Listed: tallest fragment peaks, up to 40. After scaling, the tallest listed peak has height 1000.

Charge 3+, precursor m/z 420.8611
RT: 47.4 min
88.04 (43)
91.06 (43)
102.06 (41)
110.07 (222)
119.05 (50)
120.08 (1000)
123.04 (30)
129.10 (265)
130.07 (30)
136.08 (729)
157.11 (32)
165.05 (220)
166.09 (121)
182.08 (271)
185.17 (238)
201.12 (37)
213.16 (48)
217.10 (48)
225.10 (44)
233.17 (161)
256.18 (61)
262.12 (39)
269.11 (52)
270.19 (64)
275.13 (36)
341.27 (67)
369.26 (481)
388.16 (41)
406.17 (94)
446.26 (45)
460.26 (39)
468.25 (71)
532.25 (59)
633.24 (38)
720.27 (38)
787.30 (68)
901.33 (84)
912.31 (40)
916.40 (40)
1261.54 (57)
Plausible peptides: {"VLFNDEHHSY": "secure"}
Calculated mass: 1259.5571 Da
Cleavages seen: 6 of 9
Protein: E3 ubiquitin-protein ligase UBR1 (UBR1, Q8IWV7)
Protein positions: 229-238
Neutral mass: 1259.561 Da
Residues whose order the peaks leave open: V1-L2, D5-H7
Assignments: 182.08 y1, 269.11 y2, 406.17 y3, 787.30 y6, 901.33 y7, 213.16 b2, 388.16 y3-H2O, 185.17 a2, 225.10 int. HS, 262.12 int. FN, 275.13 int. HH, 88.04 immonium D, 102.06 immonium E, 110.07 immonium H, 120.08 immonium F, 136.08 immonium Y

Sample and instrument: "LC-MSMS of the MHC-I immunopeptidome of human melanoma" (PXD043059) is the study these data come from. The sample under study is from Homo sapiens. Sample conditions: extract: MHC class I immunoprecipitated peptides. Peptides analyzed as is, no protease digest. Instrument: orbitrap.